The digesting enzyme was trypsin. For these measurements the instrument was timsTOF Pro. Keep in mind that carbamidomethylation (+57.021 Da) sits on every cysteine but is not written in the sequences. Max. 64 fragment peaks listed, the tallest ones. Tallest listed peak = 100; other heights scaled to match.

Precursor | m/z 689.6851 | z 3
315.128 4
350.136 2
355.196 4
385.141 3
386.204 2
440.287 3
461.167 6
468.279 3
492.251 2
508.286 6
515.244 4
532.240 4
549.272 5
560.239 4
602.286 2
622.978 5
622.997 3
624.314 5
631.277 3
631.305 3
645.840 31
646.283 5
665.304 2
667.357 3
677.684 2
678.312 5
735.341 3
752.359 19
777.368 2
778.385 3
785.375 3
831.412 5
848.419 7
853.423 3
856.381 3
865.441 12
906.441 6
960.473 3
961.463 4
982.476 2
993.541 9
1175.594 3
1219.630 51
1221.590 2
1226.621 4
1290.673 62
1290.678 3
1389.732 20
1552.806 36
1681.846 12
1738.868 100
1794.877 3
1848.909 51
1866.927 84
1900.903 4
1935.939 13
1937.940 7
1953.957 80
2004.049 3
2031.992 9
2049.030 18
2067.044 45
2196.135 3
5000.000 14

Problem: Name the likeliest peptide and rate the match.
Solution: LSQGEYVAPEKIEDVYAR
How sure: secure, 99%

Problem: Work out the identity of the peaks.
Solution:
1738.868  y15
1866.927  y16
1953.957  y17
1290.673  y11
1848.909  y16-18
1219.630  y10
2067.044  prec
1552.806  y13
645.840  y11^2+
1389.732  y12
752.359  y6
1935.939  y17-18
1681.846  y14
865.441  y7
993.541  y8
848.419  b8
508.286  y4
622.978  y16^3+
678.312  b6
355.196  internal PEK
315.128  internal QGE
515.244  b5
735.341  y6-17
350.136  internal GEY
386.204  b4